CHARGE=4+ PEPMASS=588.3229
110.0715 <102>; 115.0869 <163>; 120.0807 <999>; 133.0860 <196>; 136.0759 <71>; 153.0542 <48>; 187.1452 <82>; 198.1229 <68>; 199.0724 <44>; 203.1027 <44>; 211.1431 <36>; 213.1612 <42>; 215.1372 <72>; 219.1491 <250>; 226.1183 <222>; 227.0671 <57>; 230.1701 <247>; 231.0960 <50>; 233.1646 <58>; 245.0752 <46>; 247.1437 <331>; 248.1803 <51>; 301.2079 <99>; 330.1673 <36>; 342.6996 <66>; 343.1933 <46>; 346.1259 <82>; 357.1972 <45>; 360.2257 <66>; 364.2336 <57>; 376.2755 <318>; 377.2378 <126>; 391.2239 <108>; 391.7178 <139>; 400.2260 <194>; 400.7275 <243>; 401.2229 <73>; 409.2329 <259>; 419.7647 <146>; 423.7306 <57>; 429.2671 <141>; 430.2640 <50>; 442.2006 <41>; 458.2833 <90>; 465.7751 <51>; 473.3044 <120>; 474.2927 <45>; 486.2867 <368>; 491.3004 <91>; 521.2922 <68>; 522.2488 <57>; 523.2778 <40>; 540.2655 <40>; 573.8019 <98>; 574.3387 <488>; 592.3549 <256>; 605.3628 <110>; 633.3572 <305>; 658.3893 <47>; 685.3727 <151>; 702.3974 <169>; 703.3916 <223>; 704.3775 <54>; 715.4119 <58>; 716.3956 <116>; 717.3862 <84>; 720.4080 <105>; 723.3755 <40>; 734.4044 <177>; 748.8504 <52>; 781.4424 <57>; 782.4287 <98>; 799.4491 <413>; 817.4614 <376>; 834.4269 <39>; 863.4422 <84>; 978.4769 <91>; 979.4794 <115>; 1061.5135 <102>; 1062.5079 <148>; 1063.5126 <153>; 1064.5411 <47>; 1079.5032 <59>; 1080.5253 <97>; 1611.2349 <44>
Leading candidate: no reliable match

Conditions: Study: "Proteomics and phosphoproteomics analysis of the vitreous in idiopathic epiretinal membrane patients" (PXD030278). The sample under study is from Homo sapiens. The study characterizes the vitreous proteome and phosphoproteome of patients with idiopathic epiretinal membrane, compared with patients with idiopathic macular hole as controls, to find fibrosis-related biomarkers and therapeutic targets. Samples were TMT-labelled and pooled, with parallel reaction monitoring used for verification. Sample details: material: vitreous humor. The digest was prepared with trypsin. The measurements used Orbitrap Exploris 480 as the mass spectrometer and HCD for fragmentation.